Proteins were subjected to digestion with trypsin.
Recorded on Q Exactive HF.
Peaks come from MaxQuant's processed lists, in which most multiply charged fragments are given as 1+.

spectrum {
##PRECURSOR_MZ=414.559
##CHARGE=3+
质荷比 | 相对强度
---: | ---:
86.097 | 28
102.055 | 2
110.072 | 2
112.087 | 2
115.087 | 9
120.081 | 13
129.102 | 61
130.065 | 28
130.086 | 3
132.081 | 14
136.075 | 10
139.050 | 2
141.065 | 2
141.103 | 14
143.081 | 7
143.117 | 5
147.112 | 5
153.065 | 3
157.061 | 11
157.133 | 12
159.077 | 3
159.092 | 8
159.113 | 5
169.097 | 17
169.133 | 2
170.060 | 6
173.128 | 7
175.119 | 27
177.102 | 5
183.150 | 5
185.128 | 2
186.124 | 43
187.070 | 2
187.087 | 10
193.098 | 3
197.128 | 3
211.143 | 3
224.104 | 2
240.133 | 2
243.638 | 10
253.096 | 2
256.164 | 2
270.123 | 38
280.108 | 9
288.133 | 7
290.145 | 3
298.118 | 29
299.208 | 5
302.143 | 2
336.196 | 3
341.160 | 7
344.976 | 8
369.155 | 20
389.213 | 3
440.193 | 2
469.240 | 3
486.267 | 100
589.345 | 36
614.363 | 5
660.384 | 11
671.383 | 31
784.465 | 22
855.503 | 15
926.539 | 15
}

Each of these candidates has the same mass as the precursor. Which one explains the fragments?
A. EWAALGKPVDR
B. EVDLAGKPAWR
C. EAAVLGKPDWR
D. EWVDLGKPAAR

(A)
Matching b and y ions: 11 for A, 1 for B, 1 for C and 2 for D.

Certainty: firm, 99%
Matched peaks: 86.097 (immonium L/I); 102.055 (a1+); 112.087 (immonium R-NH3); 115.087 (AA-CO internal); 143.081 (AA internal); 157.133 (AL-CO internal); 159.092 (immonium W); 169.133 (PV-CO internal); 175.119 (y1+); 185.128 (AL internal); 186.124 (GK internal); 197.128 (PV internal); 243.638 (y4++); 256.164 (AAL internal); 288.133 (a2+); 290.145 (y2+); 298.118 (b2-H2O+); 299.208 (LGK internal); 336.196 (y6++); 369.155 (b3-H2O+); 389.213 (y3+); 440.193 (b4-H2O+); 469.240 (y4-NH3+); 486.267 (y4+); 614.363 (y5+); 671.383 (y6+); 784.465 (y7+); 855.503 (y8+); 926.539 (y9+)